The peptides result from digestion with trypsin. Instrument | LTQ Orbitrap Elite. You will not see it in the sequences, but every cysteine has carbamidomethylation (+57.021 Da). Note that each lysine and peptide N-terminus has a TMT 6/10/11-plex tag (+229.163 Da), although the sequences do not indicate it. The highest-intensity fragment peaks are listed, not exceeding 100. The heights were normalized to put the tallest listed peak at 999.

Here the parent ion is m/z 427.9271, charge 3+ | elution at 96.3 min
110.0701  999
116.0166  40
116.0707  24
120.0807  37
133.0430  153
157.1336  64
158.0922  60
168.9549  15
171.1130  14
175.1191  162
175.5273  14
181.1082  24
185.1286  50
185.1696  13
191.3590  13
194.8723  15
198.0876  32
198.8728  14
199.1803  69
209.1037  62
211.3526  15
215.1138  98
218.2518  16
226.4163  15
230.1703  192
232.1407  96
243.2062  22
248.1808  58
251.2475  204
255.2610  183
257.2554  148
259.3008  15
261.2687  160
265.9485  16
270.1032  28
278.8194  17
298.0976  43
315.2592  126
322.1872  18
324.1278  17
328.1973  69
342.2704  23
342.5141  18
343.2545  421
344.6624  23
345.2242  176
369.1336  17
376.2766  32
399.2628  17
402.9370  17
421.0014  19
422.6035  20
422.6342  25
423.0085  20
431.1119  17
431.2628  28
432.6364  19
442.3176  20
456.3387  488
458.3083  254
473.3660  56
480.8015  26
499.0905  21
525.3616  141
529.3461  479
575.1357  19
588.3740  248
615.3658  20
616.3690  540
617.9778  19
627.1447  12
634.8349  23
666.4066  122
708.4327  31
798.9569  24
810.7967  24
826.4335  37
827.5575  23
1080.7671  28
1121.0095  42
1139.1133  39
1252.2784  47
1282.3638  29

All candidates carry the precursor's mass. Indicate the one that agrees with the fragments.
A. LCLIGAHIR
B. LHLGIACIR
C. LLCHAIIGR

LLCHAIIGR (C). b and y ions matched to peaks: 4 for A, 2 for B and 10 for C.

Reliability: 99%
Assignments: 110.0701: imm H, 616.3690: b3, 456.3387: b2, 529.3461: y5, 343.2545: b1, 458.3083: y4, 588.3740: a3, 230.1703: cleaved tag, 345.2242: y3, 175.1191: y1, 133.0430: imm C(cam), 315.2592: a1, 666.4066: y6, 215.1138: y2-NH3, 232.1407: y2, 328.1973: y3-NH3, 157.1336: int(AI-CO), 209.1037: int(HA), 158.0922: y1-NH3, 185.1286: int(AI), 298.0976: int(CH), 826.4335: y7, 270.1032: int(CH-CO), 181.1082: int(HA-CO), 322.1872: int(HAI), 369.1336: int(CHA), 171.1130: int(IG)